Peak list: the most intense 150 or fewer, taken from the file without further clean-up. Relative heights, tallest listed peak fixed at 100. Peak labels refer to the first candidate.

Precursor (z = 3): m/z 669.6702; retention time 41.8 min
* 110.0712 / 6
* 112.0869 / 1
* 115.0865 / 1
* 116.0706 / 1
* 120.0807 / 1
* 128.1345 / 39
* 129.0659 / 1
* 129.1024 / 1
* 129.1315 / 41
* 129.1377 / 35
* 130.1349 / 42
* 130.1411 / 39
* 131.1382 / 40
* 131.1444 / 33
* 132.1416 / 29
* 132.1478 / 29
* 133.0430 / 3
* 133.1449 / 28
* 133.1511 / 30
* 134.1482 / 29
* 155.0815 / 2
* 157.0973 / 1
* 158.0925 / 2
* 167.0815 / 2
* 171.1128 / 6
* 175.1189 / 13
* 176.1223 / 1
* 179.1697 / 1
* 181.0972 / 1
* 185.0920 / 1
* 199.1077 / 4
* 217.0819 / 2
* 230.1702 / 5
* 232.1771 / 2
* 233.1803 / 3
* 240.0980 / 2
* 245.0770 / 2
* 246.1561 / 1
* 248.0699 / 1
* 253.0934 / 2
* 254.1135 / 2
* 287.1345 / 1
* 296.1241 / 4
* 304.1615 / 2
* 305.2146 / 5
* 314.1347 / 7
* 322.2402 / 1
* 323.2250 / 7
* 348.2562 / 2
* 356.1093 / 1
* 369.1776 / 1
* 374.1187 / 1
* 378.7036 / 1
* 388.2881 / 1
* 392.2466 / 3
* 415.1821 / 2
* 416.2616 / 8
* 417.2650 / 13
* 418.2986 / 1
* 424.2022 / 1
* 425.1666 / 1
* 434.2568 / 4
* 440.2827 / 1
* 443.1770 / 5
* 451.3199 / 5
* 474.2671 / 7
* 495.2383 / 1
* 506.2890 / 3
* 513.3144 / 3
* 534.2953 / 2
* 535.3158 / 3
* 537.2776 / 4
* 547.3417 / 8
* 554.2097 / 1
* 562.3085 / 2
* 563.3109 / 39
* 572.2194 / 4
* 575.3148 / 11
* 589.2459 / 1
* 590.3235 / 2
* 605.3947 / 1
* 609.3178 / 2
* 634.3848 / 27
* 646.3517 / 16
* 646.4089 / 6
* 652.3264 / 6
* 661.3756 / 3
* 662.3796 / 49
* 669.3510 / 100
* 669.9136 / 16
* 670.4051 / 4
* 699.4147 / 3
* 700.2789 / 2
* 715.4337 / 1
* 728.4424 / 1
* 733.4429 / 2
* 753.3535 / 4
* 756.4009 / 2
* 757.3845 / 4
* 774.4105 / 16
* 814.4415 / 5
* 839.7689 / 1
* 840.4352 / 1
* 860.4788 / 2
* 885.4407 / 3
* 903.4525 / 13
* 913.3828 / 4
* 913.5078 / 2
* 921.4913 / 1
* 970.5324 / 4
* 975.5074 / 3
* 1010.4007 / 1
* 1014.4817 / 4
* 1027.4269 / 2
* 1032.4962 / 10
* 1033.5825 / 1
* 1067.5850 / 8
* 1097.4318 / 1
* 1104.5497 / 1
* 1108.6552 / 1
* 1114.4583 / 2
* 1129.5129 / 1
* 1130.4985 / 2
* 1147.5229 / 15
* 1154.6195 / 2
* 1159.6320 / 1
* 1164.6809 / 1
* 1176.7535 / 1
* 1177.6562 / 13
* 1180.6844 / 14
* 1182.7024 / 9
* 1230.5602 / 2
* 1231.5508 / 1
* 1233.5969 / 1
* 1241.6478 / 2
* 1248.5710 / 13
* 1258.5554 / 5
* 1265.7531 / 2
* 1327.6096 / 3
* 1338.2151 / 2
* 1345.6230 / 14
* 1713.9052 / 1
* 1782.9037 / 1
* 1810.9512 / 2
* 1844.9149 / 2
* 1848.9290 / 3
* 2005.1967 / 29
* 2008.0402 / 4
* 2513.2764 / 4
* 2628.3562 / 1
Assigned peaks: imm. R-NH3 (112.0869), reporter ion (128.1345), internal GV-CO (129.1024), reporter ion (129.1315), reporter ion (129.1377), reporter ion (130.1349), reporter ion (130.1411), reporter ion (131.1382), reporter ion (131.1444), reporter ion (132.1416), reporter ion (132.1478), reporter ion (133.1449), reporter ion (133.1511), reporter ion (134.1482), internal GV (157.0973), y(1)-NH3 (158.0925), internal GL (171.1128), y(1) (175.1189), y(1) M+1 (176.1223), internal PT-H2O (181.0972), internal PT (199.1077), internal TD (217.0819), internal DE (245.0770), y(2)-NH3 (287.1345), internal PTD-H2O (296.1241), y(2) (304.1615), tag ion (305.2146), internal PTD (314.1347), internal DEE-H2O (356.1093), internal DEE (374.1187), y(7)-H2O++ (378.7036), b(1) (392.2466), internal PTDE (443.1770), y(4) (474.2671), b(3) (506.2890), a(4) (535.3158), b(4) (563.3109), internal PTDEE (572.2194), y(5) (575.3148), a(5) (634.3848), y(6) (646.3517), b(5) (662.3796), internal PTDEEQ (700.2789), y(7)-H2O (756.4009), y(7)-NH3 (757.3845), y(7) (774.4105), b(7) (860.4788), y(8)-H2O (885.4407), y(8) (903.4525), b(8) (975.5074), y(9)-H2O (1014.4817), y(9) (1032.4962), b(9) (1104.5497), y(10)-H2O (1129.5129), y(10)-NH3 (1130.4985), y(10) (1147.5229), y(11)-H2O (1230.5602), b(10) (1233.5969), y(11) (1248.5710), y(12)-H2O (1327.6096), y(12) (1345.6230)
Best candidate: [+304.2071]-SGGGVPTDEEQATGLER
Conf.: almost certain, 99%
Mods: a TMTpro tag on the N-terminus | Share of listed intensity explained: 65% | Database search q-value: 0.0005 | Measured neutral mass: 2005.989 Da

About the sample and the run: Origin (species): Rattus norvegicus. Sample details: material: hippocampus; time: aged (70 weeks old at start); tmt mix: ethanol gavage and water gavage rats; fraction: 4. Proteolysis: trypsin. Data acquired on Q Exactive HF.